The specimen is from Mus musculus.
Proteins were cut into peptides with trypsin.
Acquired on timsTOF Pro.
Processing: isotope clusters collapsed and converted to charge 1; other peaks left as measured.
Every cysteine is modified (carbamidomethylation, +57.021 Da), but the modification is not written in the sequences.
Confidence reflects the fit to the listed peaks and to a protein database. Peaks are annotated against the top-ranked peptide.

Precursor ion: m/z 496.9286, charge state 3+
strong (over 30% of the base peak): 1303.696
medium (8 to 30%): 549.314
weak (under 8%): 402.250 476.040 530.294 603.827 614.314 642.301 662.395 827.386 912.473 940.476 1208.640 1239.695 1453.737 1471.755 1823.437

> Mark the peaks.
| m/z | ion |
|---|---|
| 402.250 | y3 |
| 549.314 | y4 |
| 662.395 | y5 |
| 530.294 | y8++ |
| 603.827 | y9++ |
| 1303.696 | y10 |
| 827.386 | b7 |
| 940.476 | b8 |
| 1239.695 | y10-CH4SO |
| 912.473 | a8 |

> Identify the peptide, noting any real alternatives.
GQPFHM[+15.9949]ILFLNR
Assignment confidence: 98%